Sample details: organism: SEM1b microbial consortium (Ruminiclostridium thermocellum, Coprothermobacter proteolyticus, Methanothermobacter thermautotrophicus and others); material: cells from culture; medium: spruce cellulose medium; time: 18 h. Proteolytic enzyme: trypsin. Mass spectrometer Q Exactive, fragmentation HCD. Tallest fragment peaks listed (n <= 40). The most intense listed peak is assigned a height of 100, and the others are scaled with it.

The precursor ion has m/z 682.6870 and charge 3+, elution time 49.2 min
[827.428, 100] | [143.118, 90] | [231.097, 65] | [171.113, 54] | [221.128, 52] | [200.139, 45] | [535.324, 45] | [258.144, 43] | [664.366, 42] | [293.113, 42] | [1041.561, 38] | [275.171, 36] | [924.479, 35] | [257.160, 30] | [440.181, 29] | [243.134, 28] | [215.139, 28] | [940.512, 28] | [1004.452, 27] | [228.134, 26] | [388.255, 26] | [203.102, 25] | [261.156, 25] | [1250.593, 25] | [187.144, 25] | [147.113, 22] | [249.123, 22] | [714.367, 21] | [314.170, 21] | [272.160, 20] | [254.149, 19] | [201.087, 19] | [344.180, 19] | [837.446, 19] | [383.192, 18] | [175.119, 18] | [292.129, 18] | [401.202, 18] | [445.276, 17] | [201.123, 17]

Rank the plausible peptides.
AVTEIEAYQTLYEFIQK (prob. 99%)

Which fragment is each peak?
y1 = 147.113; y2 = 275.171; y3 = 388.255; y4 = 535.324; y5 = 664.366; y6 = 827.428; y7 = 940.512; y8 = 1041.561; b2 = 171.113; b3 = 272.160; b4 = 401.202; b7 = 714.367; y2-H2O = 257.160; y2-NH3 = 258.144; b3-H2O = 254.149; b4-H2O = 383.192; a2 = 143.118; internal TL-CO = 187.144; internal EA = 201.087; internal VT = 201.123; internal TE-CO = 203.102; internal TL = 215.139; internal TE = 231.097; internal EI = 243.134; internal YQ = 292.129; internal YE = 293.113; internal IEA = 314.170; internal TEI = 344.180; internal YEF = 440.181

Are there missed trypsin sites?
No.